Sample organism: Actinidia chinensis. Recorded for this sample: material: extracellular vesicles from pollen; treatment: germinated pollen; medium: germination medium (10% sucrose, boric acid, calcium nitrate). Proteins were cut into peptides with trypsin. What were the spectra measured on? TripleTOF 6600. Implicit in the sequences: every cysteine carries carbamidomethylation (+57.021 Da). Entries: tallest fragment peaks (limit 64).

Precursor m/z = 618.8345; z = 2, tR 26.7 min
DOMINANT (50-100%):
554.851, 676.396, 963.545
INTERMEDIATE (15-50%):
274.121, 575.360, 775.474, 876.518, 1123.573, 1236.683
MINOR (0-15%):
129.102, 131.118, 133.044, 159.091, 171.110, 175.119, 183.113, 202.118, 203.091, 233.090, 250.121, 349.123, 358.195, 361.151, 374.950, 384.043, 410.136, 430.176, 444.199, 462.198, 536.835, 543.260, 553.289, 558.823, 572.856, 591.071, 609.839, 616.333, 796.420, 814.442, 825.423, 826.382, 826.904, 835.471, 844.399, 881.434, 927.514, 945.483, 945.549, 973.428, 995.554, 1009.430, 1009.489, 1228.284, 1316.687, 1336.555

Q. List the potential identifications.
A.
- LCSTVTSLTVR	confident, 99%

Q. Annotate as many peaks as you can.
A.
- y9, 963.545
- y6, 676.396
- y8, 876.518
- b2, 274.121
- y5, 575.360
- y7, 775.474
- y10, 1123.573
- b3, 361.151
- precursor-H2O++, 609.839
- b5-H2O, 543.260
- y1, 175.119
- y10-H2O++, 553.289
- b4-H2O, 444.199
- imm. C(cam), 133.044
- b4, 462.198
- y9-H2O, 945.549
- b9-H2O, 945.483

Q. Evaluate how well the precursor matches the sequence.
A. The computed m/z is 618.8345; the error is therefore +0.1 ppm.

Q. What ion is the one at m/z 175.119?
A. m/z 175.119 is y1: the last residue (R), charge 1+.

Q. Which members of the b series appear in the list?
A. b2, b3 and b4.

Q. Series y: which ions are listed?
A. y1, y5, y6, y7, y8, y9 and y10.